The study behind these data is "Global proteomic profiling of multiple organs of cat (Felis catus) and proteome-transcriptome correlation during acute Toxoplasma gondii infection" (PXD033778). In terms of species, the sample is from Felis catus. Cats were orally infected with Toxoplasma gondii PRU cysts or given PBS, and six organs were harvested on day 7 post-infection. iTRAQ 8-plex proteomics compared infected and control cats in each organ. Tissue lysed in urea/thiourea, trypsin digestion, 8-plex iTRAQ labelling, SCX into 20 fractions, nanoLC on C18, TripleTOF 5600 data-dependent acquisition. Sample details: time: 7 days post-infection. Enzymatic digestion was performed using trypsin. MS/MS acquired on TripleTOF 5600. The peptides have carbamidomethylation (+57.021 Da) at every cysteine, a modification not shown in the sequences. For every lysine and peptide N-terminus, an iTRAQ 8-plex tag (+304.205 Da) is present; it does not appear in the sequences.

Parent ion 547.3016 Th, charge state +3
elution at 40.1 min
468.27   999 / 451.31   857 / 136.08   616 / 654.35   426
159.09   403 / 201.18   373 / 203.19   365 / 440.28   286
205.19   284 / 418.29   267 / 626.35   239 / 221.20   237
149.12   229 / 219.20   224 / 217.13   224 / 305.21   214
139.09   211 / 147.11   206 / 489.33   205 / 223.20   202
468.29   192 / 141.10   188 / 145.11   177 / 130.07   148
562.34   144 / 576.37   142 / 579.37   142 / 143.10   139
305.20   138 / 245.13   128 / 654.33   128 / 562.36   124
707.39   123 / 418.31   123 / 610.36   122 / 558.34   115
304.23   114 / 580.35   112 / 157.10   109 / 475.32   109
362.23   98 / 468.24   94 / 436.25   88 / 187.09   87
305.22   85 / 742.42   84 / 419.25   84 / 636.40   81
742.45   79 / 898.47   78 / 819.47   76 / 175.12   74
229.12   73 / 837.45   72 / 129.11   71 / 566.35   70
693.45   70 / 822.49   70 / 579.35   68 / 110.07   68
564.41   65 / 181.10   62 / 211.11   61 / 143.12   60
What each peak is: y1+ at 451.31; y2+ at 579.37; y3+ at 742.45; b1+ at 468.27; b2+ at 654.35; b4+ at 898.47; y2-NH3+ at 562.36; a1+ at 440.28; a2+ at 626.35; Imm-Y at 136.08; Imm-W at 159.09
Possible peptides:
1. YWPFYQK, confident
Elemental formula: C68[13C]14H114N16[15N]2O17 | Mass error: -11.6 ppm | Matched intensity: 37% | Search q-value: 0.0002 | Observed mass: 1638.883 Da